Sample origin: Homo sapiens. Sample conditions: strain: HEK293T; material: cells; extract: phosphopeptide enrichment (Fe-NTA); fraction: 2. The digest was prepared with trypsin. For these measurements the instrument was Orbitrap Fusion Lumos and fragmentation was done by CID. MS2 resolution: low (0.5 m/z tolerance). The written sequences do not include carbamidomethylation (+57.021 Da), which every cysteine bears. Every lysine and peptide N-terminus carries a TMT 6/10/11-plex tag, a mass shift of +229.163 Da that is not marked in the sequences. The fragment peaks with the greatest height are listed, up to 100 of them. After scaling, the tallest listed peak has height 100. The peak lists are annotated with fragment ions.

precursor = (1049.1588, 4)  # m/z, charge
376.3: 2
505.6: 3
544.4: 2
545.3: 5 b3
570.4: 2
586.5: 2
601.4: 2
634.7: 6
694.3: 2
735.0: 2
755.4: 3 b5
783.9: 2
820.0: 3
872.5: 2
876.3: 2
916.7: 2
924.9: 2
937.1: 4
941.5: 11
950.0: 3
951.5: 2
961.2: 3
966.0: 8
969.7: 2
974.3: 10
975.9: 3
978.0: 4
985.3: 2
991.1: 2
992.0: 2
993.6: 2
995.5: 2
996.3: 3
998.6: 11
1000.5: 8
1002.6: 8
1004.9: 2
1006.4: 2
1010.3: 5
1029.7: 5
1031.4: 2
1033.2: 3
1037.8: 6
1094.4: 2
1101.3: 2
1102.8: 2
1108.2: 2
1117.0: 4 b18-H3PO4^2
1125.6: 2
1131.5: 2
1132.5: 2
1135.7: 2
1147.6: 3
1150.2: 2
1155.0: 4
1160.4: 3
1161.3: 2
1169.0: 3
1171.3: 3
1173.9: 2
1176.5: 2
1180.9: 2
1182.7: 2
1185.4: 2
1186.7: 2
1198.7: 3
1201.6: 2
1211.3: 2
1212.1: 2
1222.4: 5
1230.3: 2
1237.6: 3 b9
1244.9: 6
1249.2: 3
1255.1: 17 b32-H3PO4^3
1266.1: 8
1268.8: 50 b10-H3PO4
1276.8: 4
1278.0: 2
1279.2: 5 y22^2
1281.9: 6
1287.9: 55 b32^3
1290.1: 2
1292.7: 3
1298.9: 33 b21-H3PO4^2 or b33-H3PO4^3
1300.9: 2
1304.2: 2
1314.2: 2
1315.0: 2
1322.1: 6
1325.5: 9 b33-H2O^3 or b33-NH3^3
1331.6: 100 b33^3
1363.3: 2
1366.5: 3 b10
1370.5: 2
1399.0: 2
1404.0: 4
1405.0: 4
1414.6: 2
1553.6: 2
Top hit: SLDPLGS[+79.9663]EEEAEAS[+79.9663]EDDS[+79.9663]LHLLGGGGRDS[+79.9663]EEEMLA
Certainty: 0.90
PTMs: phosphorylation on S7, phosphorylation on S14, phosphorylation on S18 and phosphorylation on S29
Chemical formula: C156[13C]4H258N41[15N]O79P4S
Error: -4.2 ppm
Cleavages seen: 7 of 34
From protein: Periodic tryptophan protein 2 homolog (PWP2, Q15269)
Taxon: Homo sapiens
Neutral mass: 4192.606 Da
Stretches of unproven order: S1-D3, P4-L5, G6-E9, A11-A13, S14-E32, L34-A35